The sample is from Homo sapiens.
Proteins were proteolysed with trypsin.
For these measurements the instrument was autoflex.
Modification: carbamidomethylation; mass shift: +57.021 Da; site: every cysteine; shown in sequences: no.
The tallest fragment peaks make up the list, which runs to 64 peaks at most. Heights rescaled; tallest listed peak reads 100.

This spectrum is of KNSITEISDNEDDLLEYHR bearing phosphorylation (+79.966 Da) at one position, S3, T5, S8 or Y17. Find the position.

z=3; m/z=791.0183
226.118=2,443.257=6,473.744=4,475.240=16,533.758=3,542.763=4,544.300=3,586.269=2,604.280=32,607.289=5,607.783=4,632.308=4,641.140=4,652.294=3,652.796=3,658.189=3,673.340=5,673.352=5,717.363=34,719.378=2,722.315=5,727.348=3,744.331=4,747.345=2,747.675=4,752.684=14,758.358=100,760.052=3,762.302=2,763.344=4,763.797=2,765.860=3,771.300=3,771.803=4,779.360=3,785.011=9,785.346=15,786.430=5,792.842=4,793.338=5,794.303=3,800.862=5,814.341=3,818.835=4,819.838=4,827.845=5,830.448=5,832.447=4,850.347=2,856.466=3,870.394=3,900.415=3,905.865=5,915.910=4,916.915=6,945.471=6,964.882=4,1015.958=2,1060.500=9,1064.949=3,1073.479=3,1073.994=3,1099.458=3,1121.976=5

S8, not T5, is consistent with b5 at 544.300, b6 at 673.352 and b7 at 786.430. The observation of b4 at 443.257, b6 at 673.352 and b7 at 786.430 is consistent with S8 and inconsistent with S3. Fits S8, not Y17: y3 at 475.240, y4 at 604.280 and y5 at 717.363. The modification is assigned to S8: KNSITEIS(+79.97)DNEDDLLEYHR.

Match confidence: confident
What each peak is: 226.118 = b2-NH3 | 443.257 = b4 | 475.240 = y3 | 542.763 = b10-H3PO4++ | 544.300 = b5 | 586.269 = y4-H2O | 604.280 = y4 | 607.289 = b11-H3PO4++ | 652.294 = y10++ | 652.796 = y10++ isotope | 673.352 = b6 | 717.363 = y5 | 722.315 = b13-H3PO4++ | 758.358 = precursor-H3PO4+++ | 762.302 = b13-H2O++ | 771.300 = b13++ | 771.803 = b13++ isotope | 785.011 = precursor-H2O+++ | 785.346 = precursor-NH3+++ | 786.430 = b7 | 800.862 = y13-H3PO4++ | 818.835 = b14-H2O++ | 827.845 = b14++ | 830.448 = y6 | 905.865 = y14-NH3++ | 915.910 = y15-H3PO4++ | 945.471 = y7 | 964.882 = y15++ | 1015.958 = y17-H3PO4++ | 1060.500 = y8 | 1064.949 = y17++ | 1121.976 = y18++